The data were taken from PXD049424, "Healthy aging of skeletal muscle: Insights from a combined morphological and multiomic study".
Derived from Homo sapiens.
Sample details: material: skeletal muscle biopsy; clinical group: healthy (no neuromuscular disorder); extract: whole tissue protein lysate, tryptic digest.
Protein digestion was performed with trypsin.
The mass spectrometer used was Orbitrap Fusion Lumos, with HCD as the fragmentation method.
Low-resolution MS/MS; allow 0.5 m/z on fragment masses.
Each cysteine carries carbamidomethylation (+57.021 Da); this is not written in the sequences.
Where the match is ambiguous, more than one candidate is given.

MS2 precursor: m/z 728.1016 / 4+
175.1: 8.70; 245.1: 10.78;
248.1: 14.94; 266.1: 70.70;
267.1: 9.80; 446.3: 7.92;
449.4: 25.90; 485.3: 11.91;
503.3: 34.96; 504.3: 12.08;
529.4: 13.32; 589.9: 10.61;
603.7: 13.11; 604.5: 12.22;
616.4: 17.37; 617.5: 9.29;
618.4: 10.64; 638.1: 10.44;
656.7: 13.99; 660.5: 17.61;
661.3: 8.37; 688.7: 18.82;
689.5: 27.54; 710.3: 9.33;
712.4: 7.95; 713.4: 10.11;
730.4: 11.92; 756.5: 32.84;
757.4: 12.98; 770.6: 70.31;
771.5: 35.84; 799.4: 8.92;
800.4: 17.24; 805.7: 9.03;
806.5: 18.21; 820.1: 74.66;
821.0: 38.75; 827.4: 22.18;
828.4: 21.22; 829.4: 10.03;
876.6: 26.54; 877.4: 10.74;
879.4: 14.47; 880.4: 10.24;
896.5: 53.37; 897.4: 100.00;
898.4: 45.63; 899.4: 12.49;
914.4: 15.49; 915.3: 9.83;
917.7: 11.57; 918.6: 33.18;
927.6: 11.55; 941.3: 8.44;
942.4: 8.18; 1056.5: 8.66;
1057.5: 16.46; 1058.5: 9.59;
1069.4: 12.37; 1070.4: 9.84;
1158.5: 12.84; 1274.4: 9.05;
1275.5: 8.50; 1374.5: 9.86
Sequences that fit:
1. AGHPFMWNQHLGYVLTCPSN(-17.03)LGTGLR - fair
Fragment matches:
175.1: 8.70 = y1; 245.1: 10.78 = ?;
248.1: 14.94 = b3-H2O; 266.1: 70.70 = b3;
267.1: 9.80 = ?; 446.3: 7.92 = y4;
449.4: 25.90 = y9²⁺; 485.3: 11.91 = y5-H2O;
503.3: 34.96 = y5; 504.3: 12.08 = y5 13C;
529.4: 13.32 = y10²⁺; 589.9: 10.61 = ?;
603.7: 13.11 = b10²⁺; 604.5: 12.22 = ?;
616.4: 17.37 = y6; 617.5: 9.29 = y6 13C;
618.4: 10.64 = ?; 638.1: 10.44 = ?;
656.7: 13.99 = ?; 660.5: 17.61 = b11²⁺;
661.3: 8.37 = ?; 688.7: 18.82 = ?;
689.5: 27.54 = ?; 710.3: 9.33 = ?;
712.4: 7.95 = ?; 713.4: 10.11 = y7;
730.4: 11.92 = ?; 756.5: 32.84 = ?;
757.4: 12.98 = ?; 770.6: 70.31 = b13²⁺;
771.5: 35.84 = ?; 799.4: 8.92 = ?;
800.4: 17.24 = y8; 805.7: 9.03 = ?;
806.5: 18.21 = ?; 820.1: 74.66 = b14²⁺;
821.0: 38.75 = ?; 827.4: 22.18 = b7;
828.4: 21.22 = ?; 829.4: 10.03 = ?;
876.6: 26.54 = b15²⁺; 877.4: 10.74 = ?;
879.4: 14.47 = ?; 880.4: 10.24 = ?;
896.5: 53.37 = ?; 897.4: 100.00 = y9;
898.4: 45.63 = y9 13C; 899.4: 12.49 = ?;
914.4: 15.49 = ?; 915.3: 9.83 = ?;
917.7: 11.57 = ?; 918.6: 33.18 = ?;
927.6: 11.55 = ?; 941.3: 8.44 = b8;
942.4: 8.18 = ?; 1056.5: 8.66 = ?;
1057.5: 16.46 = y10; 1058.5: 9.59 = y10 13C;
1069.4: 12.37 = b9; 1070.4: 9.84 = b9 13C;
1158.5: 12.84 = y11; 1274.4: 9.05 = ?;
1275.5: 8.50 = ?; 1374.5: 9.86 = ?